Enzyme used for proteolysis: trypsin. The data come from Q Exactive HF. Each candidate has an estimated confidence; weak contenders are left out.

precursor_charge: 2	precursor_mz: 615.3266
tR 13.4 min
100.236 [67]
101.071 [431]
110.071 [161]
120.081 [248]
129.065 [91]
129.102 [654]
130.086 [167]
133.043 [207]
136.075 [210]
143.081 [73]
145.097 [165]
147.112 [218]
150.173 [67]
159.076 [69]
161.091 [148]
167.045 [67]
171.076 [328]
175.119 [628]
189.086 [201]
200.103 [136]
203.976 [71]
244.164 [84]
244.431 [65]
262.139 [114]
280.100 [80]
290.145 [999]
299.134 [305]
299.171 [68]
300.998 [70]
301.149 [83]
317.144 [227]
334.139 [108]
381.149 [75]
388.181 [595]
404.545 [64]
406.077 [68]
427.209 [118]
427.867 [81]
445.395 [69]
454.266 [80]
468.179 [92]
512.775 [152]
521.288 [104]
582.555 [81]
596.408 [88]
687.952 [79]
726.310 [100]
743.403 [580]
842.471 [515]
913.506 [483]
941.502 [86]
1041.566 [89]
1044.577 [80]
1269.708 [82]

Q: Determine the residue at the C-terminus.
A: Arginine, R.

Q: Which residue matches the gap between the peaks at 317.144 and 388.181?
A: The gap amounts to 71.037; the matching residue is alanine (A) at residue mass 71.037.

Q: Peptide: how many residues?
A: Its length is 11 residues.

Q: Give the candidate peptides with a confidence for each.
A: STQAVKPLDDR
How sure: secure

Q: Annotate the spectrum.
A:
101.071	immonium Q
161.091	a2
171.076	b2-H2O
175.119	y1
189.086	b2
200.103	QA internal
290.145	y2
299.134	b3-H2O
299.171	b6-H2O++
301.149	TQA internal
317.144	b3
388.181	b4
454.266	KPLD internal
512.775	y9-NH3++
521.288	y9++
743.403	y6
842.471	y7
913.506	y8
1041.566	y9